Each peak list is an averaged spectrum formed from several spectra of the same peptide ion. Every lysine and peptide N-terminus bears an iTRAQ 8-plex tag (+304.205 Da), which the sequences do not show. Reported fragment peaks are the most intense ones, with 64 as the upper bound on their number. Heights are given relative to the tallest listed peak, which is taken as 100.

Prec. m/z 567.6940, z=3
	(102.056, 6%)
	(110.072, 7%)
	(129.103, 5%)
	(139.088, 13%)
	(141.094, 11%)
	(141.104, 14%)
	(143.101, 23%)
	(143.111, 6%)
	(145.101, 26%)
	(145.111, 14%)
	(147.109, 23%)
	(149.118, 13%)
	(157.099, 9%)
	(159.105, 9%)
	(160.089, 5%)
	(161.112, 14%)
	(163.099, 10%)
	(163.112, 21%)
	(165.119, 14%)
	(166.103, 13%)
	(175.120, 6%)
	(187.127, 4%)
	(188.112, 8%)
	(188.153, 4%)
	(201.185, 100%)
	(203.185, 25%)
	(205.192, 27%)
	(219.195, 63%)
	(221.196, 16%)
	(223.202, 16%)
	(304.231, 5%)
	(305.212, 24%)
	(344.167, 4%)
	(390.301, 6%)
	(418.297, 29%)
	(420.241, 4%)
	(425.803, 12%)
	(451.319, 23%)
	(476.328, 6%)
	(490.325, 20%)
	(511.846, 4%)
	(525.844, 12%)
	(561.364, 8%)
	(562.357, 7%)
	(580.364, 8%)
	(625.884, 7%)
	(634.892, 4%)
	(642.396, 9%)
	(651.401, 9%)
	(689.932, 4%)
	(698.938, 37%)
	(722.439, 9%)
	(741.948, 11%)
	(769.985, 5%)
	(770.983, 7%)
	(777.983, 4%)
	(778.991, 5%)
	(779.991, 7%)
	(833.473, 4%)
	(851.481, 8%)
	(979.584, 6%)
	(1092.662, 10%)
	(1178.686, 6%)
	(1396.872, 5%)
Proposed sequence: LKEAAEK [near certain]
Modified residues: only the fixed ones
Chemical formula: C55[13C]21H133N18[15N]3O21
Calculated mass: 1700.0600 Da
Matched intensity: 24%
Protein: Chaperone protein DnaK (dnaK, P0A6Y8)
Protein positions: 262-268
Protein's organism: Escherichia coli
Residues the ladder does not order: none
Peak assignments: 102.056 immonium E, 305.212 intact tag, 390.301 a1, 418.297 b1, 425.803 b2++, 451.319 y1, 490.325 b3++, 525.844 b4++, 561.364 b5++, 562.357 y2-H2O, 580.364 y2, 625.884 b6++, 642.396 y6++, 651.401 y3, 722.439 y4, 833.473 y5-H2O, 851.481 y5

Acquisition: The sample is from Escherichia coli. MS/MS fragmentation: HCD.